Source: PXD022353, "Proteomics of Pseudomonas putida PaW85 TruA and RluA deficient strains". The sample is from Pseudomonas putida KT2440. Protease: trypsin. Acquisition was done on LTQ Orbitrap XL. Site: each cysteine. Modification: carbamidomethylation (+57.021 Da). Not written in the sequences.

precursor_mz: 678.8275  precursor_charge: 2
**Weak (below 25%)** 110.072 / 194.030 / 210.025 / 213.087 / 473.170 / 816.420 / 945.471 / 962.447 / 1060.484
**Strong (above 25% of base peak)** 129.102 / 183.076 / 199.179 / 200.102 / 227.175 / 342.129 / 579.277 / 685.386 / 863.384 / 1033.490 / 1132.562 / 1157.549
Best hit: AQPDEMPELAAGK 0.90
Mass error: +1.0 ppm
Matched intensity: 67%
Backbone bonds with an ion: 4 of 12
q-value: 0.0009
Protein: Lipoprotein (PP_5304, Q88C79)
Location: 223-235
Taxon: Pseudomonas putida
Labelled peaks: 129.102 y1-H2O, 183.076 b2-NH3, 200.102 b2, 213.087 internal PD, 342.129 internal PDE, 473.170 internal PDEM, 579.277 y11 2+, 685.386 y7, 816.420 y8, 945.471 y9, 1157.549 y11